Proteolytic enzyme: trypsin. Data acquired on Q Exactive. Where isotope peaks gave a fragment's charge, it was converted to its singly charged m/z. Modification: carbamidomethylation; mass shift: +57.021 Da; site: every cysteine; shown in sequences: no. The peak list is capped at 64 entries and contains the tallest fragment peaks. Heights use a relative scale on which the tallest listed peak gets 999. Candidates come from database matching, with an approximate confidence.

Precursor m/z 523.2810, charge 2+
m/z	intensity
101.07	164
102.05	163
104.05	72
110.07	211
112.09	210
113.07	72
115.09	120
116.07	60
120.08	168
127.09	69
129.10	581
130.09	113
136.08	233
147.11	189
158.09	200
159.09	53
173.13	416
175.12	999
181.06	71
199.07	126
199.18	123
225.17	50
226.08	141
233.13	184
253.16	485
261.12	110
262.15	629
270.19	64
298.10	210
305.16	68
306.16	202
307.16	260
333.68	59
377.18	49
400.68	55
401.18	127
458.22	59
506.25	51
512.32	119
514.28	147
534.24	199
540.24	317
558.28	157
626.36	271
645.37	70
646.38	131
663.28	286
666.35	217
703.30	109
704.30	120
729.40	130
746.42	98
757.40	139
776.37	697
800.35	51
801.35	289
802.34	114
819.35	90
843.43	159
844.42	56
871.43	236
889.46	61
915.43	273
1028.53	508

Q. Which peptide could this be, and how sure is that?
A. IRIENMNR (secure, 99%)

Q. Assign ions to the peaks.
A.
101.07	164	none
102.05	163	imm E
104.05	72	imm M
110.07	211	none
112.09	210	imm R-NH3
113.07	72	none
115.09	120	none
116.07	60	none
120.08	168	none
127.09	69	none
129.10	581	none
130.09	113	none
136.08	233	none
147.11	189	none
158.09	200	y1-NH3
159.09	53	none
173.13	416	none
175.12	999	y1
181.06	71	none
199.07	126	none
199.18	123	none
225.17	50	none
226.08	141	none
233.13	184	none
253.16	485	b2-NH3
261.12	110	none
262.15	629	none
270.19	64	b2
298.10	210	none
305.16	68	none
306.16	202	none
307.16	260	none
333.68	59	none
377.18	49	none
400.68	55	none
401.18	127	none
458.22	59	y7-NH3²⁺
506.25	51	none
512.32	119	b4
514.28	147	prec-H2O²⁺
534.24	199	y4
540.24	317	none
558.28	157	none
626.36	271	b5
645.37	70	none
646.38	131	none
663.28	286	y5
666.35	217	none
703.30	109	none
704.30	120	none
729.40	130	a6
746.42	98	none
757.40	139	b6
776.37	697	y6
800.35	51	none
801.35	289	none
802.34	114	none
819.35	90	none
843.43	159	none
844.42	56	none
871.43	236	b7
889.46	61	none
915.43	273	y7-NH3
1028.53	508	none

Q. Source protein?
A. Large ribosomal subunit protein mL62 (MRPL58, Q14197), residues 178 to 185.